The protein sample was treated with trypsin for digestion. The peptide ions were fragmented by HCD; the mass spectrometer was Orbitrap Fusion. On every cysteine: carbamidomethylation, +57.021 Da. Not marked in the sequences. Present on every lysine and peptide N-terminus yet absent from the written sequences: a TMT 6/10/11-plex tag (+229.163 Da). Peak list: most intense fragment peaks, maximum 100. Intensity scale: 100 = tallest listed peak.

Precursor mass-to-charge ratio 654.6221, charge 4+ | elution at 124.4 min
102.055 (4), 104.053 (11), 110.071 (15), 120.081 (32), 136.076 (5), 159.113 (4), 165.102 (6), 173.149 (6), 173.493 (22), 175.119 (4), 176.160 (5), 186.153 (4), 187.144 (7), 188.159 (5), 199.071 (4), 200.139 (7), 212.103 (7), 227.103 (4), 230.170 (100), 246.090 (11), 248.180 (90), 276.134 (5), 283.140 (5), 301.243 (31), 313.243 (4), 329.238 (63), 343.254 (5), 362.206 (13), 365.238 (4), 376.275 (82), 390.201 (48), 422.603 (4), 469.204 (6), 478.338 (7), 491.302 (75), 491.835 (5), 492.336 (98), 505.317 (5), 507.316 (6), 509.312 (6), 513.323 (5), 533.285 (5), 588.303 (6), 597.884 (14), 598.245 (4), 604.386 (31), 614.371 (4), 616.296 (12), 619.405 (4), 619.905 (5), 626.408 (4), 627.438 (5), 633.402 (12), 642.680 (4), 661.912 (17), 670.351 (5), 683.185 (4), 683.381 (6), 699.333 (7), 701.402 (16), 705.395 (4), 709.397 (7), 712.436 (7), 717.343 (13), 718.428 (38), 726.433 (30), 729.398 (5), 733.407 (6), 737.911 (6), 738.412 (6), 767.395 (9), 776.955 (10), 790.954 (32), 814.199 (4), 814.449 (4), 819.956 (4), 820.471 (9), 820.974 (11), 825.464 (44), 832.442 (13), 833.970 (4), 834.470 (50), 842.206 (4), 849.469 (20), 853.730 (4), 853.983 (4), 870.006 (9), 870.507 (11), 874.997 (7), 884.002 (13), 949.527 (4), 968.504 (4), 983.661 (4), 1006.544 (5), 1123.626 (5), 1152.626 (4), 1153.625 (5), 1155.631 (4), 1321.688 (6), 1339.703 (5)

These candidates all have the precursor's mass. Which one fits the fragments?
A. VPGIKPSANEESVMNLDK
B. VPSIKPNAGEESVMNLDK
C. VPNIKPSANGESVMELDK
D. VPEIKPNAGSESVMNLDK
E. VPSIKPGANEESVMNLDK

The answer is B. b and y ions that find a matching peak: 13 for A, 19 for B, 7 for C, 12 for D and 17 for E.

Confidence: almost certain, 99%
Labelled peaks:
imm. E: 102.055
imm. M: 104.053
internal PN: 212.103
cleaved tag: 230.170
internal MN: 246.090
internal PNA: 283.140
a1: 301.243
b1: 329.238
y1: 376.275
internal PNAGE: 469.204
y2: 491.302
b5^2: 492.336
b3: 513.323
b7^2: 597.884
internal PNAGEE: 598.245
y3: 604.386
b4: 626.408
b8^2: 633.402
b9^2: 661.912
y4-NH3: 701.402
y4: 718.428
b10^2: 726.433
b11^2: 790.954
b12-H2O^2: 825.464
y5-NH3: 832.442
b12^2: 834.470
y5: 849.469
b13-H2O^2: 874.997
b13^2: 884.002
b14^2: 949.527
b5: 983.661
b15^2: 1006.544